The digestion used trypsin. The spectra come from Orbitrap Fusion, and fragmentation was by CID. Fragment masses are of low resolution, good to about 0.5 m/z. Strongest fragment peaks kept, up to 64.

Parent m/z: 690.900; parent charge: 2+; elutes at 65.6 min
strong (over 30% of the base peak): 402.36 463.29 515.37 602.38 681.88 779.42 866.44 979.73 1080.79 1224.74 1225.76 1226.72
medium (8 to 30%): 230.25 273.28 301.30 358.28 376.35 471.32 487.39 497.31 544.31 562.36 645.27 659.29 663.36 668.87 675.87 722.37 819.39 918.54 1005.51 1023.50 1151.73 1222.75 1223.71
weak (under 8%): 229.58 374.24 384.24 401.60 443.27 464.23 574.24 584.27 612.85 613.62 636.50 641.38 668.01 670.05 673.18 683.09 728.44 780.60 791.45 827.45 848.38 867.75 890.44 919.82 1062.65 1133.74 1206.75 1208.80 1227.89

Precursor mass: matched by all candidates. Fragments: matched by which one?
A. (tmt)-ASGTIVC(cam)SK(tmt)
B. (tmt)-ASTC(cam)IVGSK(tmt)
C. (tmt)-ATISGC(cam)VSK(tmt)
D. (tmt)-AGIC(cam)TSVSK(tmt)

C, namely (tmt)-ATISGC(cam)VSK(tmt).

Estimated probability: 0.99
Peak identities: 376.35 -> y1 | 463.29 -> y2 | 562.36 -> y3 | 722.37 -> y4 | 779.42 -> y5 | 866.44 -> y6 | 979.73 -> y7 | 1080.79 -> y8 | 301.30 -> b1 | 402.36 -> b2 | 515.37 -> b3 | 602.38 -> b4 | 659.29 -> b5 | 819.39 -> b6 | 918.54 -> b7 | 1005.51 -> b8 | 358.28 -> y1-H2O | 544.31 -> y3-H2O | 848.38 -> y6-H2O | 1062.65 -> y8-H2O | 384.24 -> b2-H2O | 497.31 -> b3-H2O | 641.38 -> b5-H2O | 273.28 -> a1 | 374.24 -> a2 | 487.39 -> a3 | 791.45 -> a6 | 890.44 -> a7 | 681.88 -> p-H2O++ | 464.23 -> y2 M+1 | 780.60 -> y5 M+1